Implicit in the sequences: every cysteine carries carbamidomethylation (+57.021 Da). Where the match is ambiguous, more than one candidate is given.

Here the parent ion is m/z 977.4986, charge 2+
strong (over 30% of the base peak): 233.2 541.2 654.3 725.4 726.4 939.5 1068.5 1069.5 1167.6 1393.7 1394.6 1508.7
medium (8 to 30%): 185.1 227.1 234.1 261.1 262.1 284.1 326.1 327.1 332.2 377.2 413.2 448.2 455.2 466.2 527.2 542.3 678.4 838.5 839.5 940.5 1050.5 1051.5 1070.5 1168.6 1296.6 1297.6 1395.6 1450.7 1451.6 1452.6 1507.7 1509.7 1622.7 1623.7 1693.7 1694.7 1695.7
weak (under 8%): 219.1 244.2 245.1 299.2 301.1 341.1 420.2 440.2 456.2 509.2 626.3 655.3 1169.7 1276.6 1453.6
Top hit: FIADGGPEVETIALQNNR(+10.01)
Est. probability: 0.99
Other contenders: nothing close
Modified residues: a heavy SILAC label on R18; Calculated mass: 1952.9831 Da; Share of listed intensity explained: 75%; Protein: SURP and G-patch domain-containing protein 1 (SUGP1, Q8IWZ8); Taxon: Homo sapiens; Measured neutral mass: 1952.983 Da
Peak assignments:
m/z 1068.5: y9+
m/z 725.4: y6+
m/z 233.2: a2+
m/z 1069.5: y9+ isotope
m/z 939.5: y8+
m/z 1393.7: y12+
m/z 1394.6: y12+ isotope
m/z 1167.6: y10+
m/z 654.3: y5+
m/z 541.2: y4+
m/z 726.4: y6+ isotope
m/z 261.1: b2+
m/z 1507.7: y14+
m/z 838.5: y7+
m/z 940.5: y8+ isotope
m/z 1168.6: y10+ isotope
m/z 1450.7: y13+
m/z 413.2: y3+
m/z 1694.7: y16+ isotope
m/z 1693.7: y16+
m/z 1623.7: y15+ isotope
m/z 839.5: y7+ isotope
m/z 1622.7: y15+
m/z 1451.6: y13+ isotope
m/z 185.1: y1+
m/z 1051.5: y9-NH3+
m/z 1050.5: y9-H2O+
m/z 542.3: y4+ isotope
m/z 332.2: b3+
m/z 1296.6: y11+
m/z 1297.6: y11+ isotope
m/z 244.2: b2-NH3+
m/z 655.3: y5+ isotope
m/z 299.2: y2+

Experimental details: Species of origin: Homo sapiens. Instrument: Orbitrap Fusion. Fragment m/z values are accurate only to about 0.5.